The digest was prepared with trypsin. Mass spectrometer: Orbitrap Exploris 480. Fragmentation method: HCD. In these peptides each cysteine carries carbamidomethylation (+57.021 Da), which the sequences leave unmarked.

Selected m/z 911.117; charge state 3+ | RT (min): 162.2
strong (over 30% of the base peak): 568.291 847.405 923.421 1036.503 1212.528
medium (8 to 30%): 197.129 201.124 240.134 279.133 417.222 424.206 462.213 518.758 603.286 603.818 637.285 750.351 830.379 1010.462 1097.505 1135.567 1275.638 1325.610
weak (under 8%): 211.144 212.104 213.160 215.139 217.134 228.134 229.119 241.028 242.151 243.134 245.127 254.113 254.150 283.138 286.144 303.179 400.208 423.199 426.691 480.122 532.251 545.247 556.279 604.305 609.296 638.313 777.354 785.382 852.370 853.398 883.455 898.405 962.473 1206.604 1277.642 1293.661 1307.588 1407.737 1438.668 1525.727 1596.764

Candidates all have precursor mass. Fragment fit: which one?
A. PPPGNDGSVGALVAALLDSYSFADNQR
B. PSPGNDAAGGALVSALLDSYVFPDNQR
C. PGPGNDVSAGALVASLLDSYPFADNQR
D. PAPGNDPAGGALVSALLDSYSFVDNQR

C (PGPGNDVSAGALVASLLDSYPFADNQR).

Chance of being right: 99%
Matched peaks: {"303.18": "y2 +QR", "417.22": "y3 +N", "532.25": "y4 +D", "603.29": "y5 +A", "750.35": "y6 +F", "847.41": "y7 +P", "424.21": "y7^2", "1010.46": "y8 +Y", "1097.51": "y9 +S", "1212.53": "y10 +D", "1325.61": "y11 +L", "1438.67": "y12 +L", "1525.73": "y13 +S", "1596.76": "y14 +A", "423.20": "b5", "637.29": "b7 +DV", "852.37": "b10 +SAG", "923.42": "b11 +A", "1036.50": "b12 +L", "1135.57": "b13 +V", "1206.60": "b14 +A", "1293.66": "b15 +S", "830.38": "y7-17", "1307.59": "y11-18", "777.35": "b9-18", "1275.64": "b15-18", "609.30": "a7", "201.12": "internal SL", "212.10": "internal GPG", "213.16": "internal LV", "217.13": "internal PF-28", "229.12": "internal LD", "242.15": "internal GAL", "245.13": "internal PF"}